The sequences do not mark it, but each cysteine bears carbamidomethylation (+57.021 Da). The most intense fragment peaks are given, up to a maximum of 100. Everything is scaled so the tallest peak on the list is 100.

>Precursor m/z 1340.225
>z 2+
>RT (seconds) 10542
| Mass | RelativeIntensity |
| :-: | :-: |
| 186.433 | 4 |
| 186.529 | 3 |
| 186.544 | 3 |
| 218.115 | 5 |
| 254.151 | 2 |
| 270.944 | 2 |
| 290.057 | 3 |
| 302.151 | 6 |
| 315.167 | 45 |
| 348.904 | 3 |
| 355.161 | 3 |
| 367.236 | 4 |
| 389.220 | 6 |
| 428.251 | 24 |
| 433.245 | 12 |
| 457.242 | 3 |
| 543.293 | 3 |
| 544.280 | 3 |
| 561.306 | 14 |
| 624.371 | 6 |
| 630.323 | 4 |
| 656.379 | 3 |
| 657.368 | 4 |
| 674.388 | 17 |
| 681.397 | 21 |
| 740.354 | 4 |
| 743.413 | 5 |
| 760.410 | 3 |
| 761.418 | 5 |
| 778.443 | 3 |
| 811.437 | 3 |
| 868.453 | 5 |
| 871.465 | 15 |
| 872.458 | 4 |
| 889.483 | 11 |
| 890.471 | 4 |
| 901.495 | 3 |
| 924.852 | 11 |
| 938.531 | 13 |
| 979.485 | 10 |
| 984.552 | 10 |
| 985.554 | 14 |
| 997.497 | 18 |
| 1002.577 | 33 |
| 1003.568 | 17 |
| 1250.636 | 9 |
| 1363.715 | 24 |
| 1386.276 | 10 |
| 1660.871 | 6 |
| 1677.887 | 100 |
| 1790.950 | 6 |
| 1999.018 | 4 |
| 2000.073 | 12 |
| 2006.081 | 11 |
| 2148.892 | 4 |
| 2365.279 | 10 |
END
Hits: {"ATFLQISQIPQENSAIKEPGVLPAQ": "fairly high"}
PTMs: none
Molecular formula: C120H195N31O38
Bond coverage: 11 of 24
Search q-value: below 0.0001
Source protein: 1-acyl-sn-glycerol-3-phosphate acyltransferase beta (Agpat2, Q8K3K7)
Species: Mus musculus
Observed mass: 2678.435 Da
Residues the ladder does not order: A1-L4, P10-I16, K17-E18, P19-V21, A24-Q25
Peak assignments:
mz,ion
1677.89,y16+
315.17,y3+
1002.58,b9+
428.25,y4+
681.40,y7+
674.39,b6+
871.47,b8-H2O+
985.55,b9-NH3+
561.31,b5+
938.53,y9+
433.25,b4+
2006.08,y19+
889.48,b8+
984.55,b9-H2O+
2365.28,b22+
1790.95,y17+
1660.87,y16-NH3+
389.22,internal FLQ
302.15,b3-H2O+
743.41,b7-H2O+
218.12,y2+
761.42,b7+
1999.02,b18+
367.24,internal PGVL
657.37,b6-NH3+
872.46,b8-NH3+
656.38,b6-H2O+
544.28,b5-NH3+
457.24,internal QISQ
543.29,b5-H2O+
355.16,internal PQE
254.15,internal PGV

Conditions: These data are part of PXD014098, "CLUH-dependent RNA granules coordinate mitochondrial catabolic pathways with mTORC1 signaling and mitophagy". Sampled organism(s): Mus musculus. Recorded for this sample: material: primary hepatocytes; genotype: liver-specific Cluh knockout. Digestion protease: trypsin. How were the spectra acquired? On Q Exactive, using HCD.